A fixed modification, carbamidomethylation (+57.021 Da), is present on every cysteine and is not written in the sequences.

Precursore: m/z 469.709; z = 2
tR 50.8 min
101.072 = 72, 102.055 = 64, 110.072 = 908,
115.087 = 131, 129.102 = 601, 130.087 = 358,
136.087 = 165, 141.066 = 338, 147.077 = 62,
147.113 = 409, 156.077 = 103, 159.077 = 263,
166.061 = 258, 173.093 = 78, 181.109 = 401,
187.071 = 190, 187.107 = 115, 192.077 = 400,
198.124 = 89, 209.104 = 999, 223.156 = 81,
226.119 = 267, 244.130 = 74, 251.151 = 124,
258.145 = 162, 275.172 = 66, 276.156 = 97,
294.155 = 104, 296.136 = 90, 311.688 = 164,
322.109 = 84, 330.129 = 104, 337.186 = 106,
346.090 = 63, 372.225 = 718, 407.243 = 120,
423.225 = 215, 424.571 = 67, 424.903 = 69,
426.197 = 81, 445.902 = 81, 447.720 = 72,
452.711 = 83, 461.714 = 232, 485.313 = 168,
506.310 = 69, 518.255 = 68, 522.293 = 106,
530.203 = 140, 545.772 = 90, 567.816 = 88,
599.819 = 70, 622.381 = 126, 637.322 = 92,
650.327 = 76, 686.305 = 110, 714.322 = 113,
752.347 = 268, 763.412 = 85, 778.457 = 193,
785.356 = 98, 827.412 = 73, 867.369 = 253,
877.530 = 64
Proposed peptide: ADDDVFEK (prob. 0.99)
Modifications: none
Explained intensity: 28%
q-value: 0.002
Precursor neutral mass: 937.403 Da
Residues whose order the peaks leave open: none
Ions assigned:
147.113 → y1
276.156 → y2
423.225 → y3
522.293 → y4
637.322 → y5
752.347 → y6
867.369 → y7
187.071 → b2
129.102 → y1-H2O
130.087 → y1-NH3
258.145 → y2-H2O
159.077 → a2
330.129 → internal DDV
346.090 → internal DDD
102.055 → immonium E
Likely co-fragmented peptide: AHSSM(+15.99)VGVHLPQK (3+, m/z 469.58): b2 209.104, y2 275.172, b3 296.136, y3 372.225, b5 530.203, y7 778.457, y8 877.530

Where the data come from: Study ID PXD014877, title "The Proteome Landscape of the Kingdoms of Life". Sample details: organism: Gallus gallus; fraction: high-pH fraction 7. Proteolysis was carried out with trypsin. Tandem mass spectra were obtained on Q Exactive by means of HCD fragmentation.